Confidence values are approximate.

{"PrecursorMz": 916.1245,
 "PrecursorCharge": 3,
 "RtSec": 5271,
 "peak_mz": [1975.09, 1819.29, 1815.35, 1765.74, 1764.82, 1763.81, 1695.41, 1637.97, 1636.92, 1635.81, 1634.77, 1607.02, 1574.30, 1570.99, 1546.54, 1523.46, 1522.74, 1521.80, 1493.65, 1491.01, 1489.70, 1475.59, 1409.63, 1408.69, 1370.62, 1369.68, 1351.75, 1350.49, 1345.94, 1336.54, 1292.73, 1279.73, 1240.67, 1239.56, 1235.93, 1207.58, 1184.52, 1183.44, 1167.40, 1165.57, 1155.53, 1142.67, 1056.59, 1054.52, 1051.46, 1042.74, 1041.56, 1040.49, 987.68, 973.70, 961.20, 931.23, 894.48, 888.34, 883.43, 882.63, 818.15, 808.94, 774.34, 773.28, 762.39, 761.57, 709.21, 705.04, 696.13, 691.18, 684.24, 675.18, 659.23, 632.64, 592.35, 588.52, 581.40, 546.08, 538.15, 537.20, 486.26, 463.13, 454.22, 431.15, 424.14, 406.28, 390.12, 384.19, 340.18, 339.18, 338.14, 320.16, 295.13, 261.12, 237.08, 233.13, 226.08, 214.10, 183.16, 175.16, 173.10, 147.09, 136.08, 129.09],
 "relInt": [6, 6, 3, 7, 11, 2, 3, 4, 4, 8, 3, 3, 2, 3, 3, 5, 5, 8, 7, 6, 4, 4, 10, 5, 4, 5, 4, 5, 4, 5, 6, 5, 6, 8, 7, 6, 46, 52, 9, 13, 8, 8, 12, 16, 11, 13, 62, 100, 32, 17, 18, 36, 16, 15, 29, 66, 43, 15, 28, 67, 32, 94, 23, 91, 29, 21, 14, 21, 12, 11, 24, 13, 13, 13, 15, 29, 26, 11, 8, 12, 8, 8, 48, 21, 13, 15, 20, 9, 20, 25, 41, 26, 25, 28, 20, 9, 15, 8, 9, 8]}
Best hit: EAHFVRTGGVEPQLLEPIPYEFM[Oxidation]A (confidence 90%)
Share of listed intensity explained: 45%
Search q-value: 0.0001
Precursor neutral mass: 2745.352 Da
Assignments:
- 237.08: y_2
- 384.19: y_3
- 773.28: y_6
- 338.14: b_3
- 1054.52: b_10
- 1183.44: b_11
- 592.35: b_11++
- 1408.69: b_13
- 705.04: b_13++
- 1521.80: b_14
- 761.57: b_14++
- 1634.77: b_15
- 818.15: b_15++
- 1763.81: b_16
- 882.63: b_16++
- 931.23: b_17++
- 987.68: b_18++
- 691.18: b_19+++
- 1207.58: y_10-H2O
- 183.16: b_2-H2O
- 320.16: b_3-H2O
- 1165.57: b_11-H2O
- 808.94: b_15-H2O++
- 173.10: a_2
- 1155.53: a_11
- 136.08: imm Y
- 774.34: y_6 13C
- 1184.52: b_11 13C
- 1522.74: b_14 13C

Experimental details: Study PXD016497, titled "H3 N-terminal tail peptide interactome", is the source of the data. Sampled organism(s): Xenopus laevis. Conditions of this sample: material: egg extract; extract: biotinylated H3.3 N-terminal tail peptide pull-down, streptavidin beads. Enzyme used for proteolysis: trypsin. Note that the data were acquired on Orbitrap Fusion with HCD fragmentation. Fragment tolerance: 0.5 m/z.